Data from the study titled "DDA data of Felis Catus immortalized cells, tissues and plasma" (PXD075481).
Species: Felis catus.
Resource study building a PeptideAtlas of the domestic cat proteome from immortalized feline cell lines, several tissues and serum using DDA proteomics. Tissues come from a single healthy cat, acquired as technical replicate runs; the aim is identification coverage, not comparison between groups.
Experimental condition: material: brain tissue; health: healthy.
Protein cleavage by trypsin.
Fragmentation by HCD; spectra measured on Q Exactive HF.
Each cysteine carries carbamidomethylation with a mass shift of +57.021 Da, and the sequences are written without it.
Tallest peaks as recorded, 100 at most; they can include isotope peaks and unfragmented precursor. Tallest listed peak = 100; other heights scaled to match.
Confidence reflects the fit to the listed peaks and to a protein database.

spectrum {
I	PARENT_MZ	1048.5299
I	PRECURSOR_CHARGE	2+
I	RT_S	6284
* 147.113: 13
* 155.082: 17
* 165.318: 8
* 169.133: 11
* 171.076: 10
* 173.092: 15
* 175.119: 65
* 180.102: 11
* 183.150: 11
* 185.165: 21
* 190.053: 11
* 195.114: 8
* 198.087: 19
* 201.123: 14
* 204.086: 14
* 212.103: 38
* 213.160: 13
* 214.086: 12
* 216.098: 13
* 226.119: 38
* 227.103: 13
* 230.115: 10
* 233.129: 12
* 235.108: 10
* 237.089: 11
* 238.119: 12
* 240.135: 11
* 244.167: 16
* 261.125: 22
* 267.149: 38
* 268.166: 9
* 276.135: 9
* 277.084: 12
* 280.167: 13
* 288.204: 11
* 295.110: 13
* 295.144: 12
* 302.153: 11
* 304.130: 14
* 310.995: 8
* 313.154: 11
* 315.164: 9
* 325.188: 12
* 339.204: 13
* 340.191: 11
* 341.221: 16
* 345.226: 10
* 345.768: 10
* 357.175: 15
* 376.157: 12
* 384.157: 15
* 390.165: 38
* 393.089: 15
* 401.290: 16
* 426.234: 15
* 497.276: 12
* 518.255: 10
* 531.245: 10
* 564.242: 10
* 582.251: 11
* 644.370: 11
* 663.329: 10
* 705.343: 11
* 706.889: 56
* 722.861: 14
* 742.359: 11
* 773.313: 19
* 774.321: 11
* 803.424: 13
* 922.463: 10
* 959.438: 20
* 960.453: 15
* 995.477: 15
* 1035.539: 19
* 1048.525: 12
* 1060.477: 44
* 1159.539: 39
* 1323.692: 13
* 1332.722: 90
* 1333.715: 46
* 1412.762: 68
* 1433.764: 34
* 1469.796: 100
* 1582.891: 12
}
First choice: VIVGM[Oxidation]M[Oxidation]TPTVLYDVQELR, 0.90
Theoretical neutral mass: 2095.0693 Da
Mass error: -11.5 ppm
Share of listed intensity explained: 21%
Backbone bonds with an ion: 8 of 17
Source protein: Annexin (ANXA5, A0ABI7ZFW7)
Location: 100-117
Measured neutral mass: 2095.045 Da
Annotation: 175.119 [y1]; 185.165 [a2]; 213.160 [b2]; 288.204 [y2]; 644.370 [y5]; 663.329 [b6]; 922.463 [y7]; 1035.539 [y8]; 1332.722 [y11]; 1333.715 [y11+i]; 1433.764 [y12]